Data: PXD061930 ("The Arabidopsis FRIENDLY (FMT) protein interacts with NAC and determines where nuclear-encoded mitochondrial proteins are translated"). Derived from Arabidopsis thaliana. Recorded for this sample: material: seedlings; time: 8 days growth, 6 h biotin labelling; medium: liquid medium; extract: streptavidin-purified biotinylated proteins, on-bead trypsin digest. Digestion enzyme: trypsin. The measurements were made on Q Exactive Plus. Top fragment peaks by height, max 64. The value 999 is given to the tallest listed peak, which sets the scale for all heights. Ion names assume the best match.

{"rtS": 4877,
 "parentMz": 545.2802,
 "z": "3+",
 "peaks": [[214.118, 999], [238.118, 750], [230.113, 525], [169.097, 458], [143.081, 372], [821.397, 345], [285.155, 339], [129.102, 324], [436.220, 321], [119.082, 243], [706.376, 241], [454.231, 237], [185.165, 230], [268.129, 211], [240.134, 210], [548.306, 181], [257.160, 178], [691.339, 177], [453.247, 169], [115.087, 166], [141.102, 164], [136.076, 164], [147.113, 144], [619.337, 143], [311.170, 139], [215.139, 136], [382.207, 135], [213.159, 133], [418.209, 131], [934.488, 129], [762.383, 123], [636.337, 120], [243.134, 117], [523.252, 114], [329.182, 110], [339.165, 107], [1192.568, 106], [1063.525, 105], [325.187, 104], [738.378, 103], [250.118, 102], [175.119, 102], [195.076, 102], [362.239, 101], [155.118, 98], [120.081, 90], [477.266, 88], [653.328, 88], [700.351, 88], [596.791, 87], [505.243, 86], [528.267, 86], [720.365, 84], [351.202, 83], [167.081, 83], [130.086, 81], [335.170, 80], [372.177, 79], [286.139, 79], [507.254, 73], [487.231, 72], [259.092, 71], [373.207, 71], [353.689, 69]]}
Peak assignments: 147.113 -> y1 +K, 362.239 -> y3 +SK, 477.266 -> y4 +D, 548.306 -> y5 +A, 619.337 -> y6 +A, 706.376 -> y7 +S, 353.689 -> y7^2+, 821.397 -> y8 +D, 934.488 -> y9 +L, 1063.525 -> y10 +E, 1192.568 -> y11 +E, 596.791 -> y11^2+, 653.328 -> y12^2+ +L, 230.113 -> b2 +TQ, 329.182 -> b3 +V, 700.351 -> b6 +LEE, 129.102 -> y1-18, 130.086 -> y1-17, 311.170 -> b3-18, 372.177 -> internal LEE
Rank 1: TQVLEELDSAADSKK
Confidence in the match: high
Alternative assignments: n/a
Mods: none; Elemental formula: C68H116N18O28; Error: -1.1 ppm; Backbone bonds with an ion: 12 of 14